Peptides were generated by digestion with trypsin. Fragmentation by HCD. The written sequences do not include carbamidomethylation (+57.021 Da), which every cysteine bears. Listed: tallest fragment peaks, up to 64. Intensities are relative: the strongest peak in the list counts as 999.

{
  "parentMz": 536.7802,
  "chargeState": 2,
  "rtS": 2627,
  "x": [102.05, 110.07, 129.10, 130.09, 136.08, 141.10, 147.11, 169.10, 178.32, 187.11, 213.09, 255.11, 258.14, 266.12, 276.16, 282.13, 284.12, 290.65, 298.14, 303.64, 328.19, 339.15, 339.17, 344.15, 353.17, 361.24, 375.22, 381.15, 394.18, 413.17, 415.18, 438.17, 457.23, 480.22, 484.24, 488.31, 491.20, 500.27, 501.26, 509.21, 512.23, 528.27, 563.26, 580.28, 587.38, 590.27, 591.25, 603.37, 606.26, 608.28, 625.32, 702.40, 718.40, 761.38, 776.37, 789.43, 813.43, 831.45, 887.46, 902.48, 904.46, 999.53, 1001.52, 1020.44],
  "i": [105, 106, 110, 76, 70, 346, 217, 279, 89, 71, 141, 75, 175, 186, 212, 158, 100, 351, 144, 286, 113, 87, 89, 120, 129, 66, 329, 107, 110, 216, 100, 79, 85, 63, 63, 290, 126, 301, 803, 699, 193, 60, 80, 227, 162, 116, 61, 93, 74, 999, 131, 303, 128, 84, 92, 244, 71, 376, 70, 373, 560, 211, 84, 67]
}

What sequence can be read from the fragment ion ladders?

Precursor: m/z 536.7802; charge: 2+; neutral mass: 1071.546 Da.

The y series is read from the C-terminus and starts from water plus a proton (19.018):
y1 147.11: +128.09 = K
y3 361.24: +214.13 = tentatively L/I + T, order unknown
y5 603.37: +242.13 = tentatively E + L/I, or K + N, order unknown
y6 718.40: +115.03 = D
y7 789.43: +71.03 = A
y8 904.46: +115.03 = D
y9 1001.52: +97.06 = P
Subtract the last y ion from the whole peptide (MH+): 71.03 = A

b ions: N-terminus first, starting mass one proton (1.007):
b2 169.10: +168.09 = tentatively A + P, order unknown
b3 284.12: +115.02 = D

Together the steps give APDAD[gap 242.13][gap 214.13]K, with each open stretch written as its mass.

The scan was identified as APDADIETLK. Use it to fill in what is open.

Gap 242.13 -> IE (242.127)
Gap 214.13 -> TL (214.132)
Peptide mass: 1071.545 Da (calculated).

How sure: firm
Assignments: 102.05 imm(E), 129.10 y1-H2O, 130.09 y1-NH3, 141.10 a2, 147.11 y1, 169.10 b2, 284.12 b3, 361.24 y3, 415.18 int. DADI, 501.26 y9 2+, 512.23 int. PDADI, 528.27 precursor-NH3 2+, 603.37 y5, 718.40 y6, 789.43 y7, 904.46 y8, 1001.52 y9